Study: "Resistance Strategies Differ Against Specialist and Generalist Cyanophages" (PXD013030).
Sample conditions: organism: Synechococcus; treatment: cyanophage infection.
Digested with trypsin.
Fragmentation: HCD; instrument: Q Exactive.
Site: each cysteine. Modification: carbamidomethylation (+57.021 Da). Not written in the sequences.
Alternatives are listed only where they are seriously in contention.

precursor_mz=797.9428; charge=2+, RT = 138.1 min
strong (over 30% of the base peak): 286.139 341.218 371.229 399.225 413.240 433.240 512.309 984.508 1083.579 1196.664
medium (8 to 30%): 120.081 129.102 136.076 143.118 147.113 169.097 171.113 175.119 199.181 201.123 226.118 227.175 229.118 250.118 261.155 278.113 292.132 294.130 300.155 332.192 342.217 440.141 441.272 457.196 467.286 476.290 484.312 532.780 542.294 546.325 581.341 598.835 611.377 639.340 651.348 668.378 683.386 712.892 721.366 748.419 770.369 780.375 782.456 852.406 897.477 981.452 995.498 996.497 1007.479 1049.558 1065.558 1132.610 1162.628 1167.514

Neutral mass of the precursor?
1593.871 Da; that is (m/z − 1.00728) times 2.

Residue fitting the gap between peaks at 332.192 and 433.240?
That is a gap of 101.048, so it matches threonine (T) (residue mass 101.048).

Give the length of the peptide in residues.
15 residues long.

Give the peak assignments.
- y1, 147.113
- y2, 261.155
- y3, 332.192
- y4, 433.240
- y5, 546.325
- y6, 683.386
- y7, 782.456
- y8, 897.477
- y9, 984.508
- y10, 1083.579
- y10 2+, 542.294
- y11, 1196.664
- y11 2+, 598.835
- y13 2+, 712.892
- b2, 171.113
- b3, 286.139
- b4, 399.225
- b5, 512.309
- b6, 611.377
- b10, 1049.558
- y1-H2O, 129.102
- a2, 143.118
- a4, 371.229
- a5, 484.312
- int LL-CO, 199.181
- int DL-CO, 201.123
- int LL, 227.175
- int DL, 229.118
- int ADL, 300.155
- int ADLL, 413.240
- int DLLV, 441.272

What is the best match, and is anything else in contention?
1. VADLLVSDVHITANK (confident)